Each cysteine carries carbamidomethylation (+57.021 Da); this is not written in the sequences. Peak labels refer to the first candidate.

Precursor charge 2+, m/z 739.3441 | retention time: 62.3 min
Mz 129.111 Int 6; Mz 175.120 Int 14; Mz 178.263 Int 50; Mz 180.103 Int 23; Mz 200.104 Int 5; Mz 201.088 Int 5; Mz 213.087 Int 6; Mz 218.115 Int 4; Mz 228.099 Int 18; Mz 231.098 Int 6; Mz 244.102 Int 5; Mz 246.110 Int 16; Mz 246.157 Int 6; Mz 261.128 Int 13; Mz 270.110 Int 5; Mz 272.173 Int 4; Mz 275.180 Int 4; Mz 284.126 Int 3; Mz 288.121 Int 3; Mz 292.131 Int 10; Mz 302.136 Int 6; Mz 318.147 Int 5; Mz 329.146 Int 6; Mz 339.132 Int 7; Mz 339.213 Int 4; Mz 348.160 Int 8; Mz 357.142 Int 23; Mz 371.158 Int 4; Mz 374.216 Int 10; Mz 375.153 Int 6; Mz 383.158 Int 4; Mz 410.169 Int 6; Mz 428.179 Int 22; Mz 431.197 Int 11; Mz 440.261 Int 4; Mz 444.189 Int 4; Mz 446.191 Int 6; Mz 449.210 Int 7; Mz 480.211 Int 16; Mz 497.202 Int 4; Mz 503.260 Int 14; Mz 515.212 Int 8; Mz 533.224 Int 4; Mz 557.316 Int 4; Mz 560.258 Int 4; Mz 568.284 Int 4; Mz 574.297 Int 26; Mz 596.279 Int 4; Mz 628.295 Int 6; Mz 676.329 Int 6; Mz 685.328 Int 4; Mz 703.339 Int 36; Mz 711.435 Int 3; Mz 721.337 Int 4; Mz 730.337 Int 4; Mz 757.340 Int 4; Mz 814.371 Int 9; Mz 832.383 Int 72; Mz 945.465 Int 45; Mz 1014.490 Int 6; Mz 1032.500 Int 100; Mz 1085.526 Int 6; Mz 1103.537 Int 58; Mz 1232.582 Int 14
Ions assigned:
- y1, 175.120
- int. QA, 200.104
- int. EA, 201.088
- int. TE-18, 213.087
- a3, 218.115
- b3-18, 228.099
- int. TE, 231.098
- b3, 246.110
- y2, 246.157
- int. GTE-18, 270.110
- int. TEA-18, 284.126
- int. GTE, 288.121
- int. TEA, 302.136
- int. AEQ, 329.146
- b4-18, 357.142
- y3, 374.216
- b4, 375.153
- b5-18, 428.179
- b5, 446.191
- y4, 503.260
- b6-18, 515.212
- b6, 533.224
- y5, 574.297
- b7-18, 628.295
- y6-18, 685.328
- y6, 703.339
- parent-18(2+), 730.337
- b8-18, 757.340
- y7-18, 814.371
- y7, 832.383
- y8, 945.465
- y9-18, 1014.490
- y9, 1032.500
- y10-18, 1085.526
- y10, 1103.537
- y11, 1232.582
Likeliest peptide: SGTEASLEEAEQAR - high, 99%
Modifications: none; Chemical formula: C58H96N18O27; Monoisotopic mass: 1476.6692 Da; Mass error: +3.0 ppm; Backbone bonds with an ion: 11 of 13; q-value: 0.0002; Measured neutral mass: 1476.674 Da; Order taken from the database: S1-T3

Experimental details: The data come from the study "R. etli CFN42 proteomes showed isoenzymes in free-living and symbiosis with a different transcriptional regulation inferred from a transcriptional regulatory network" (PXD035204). Taxon: Rhizobium etli CFN 42. Experimental condition: strain: CFN42; material: bacteroids from root nodules; setting: symbiosis with Phaseolus vulgaris; time: 18 days post-inoculation. Proteins were digested with trypsin. Which instrument and fragmentation? LTQ and HCD.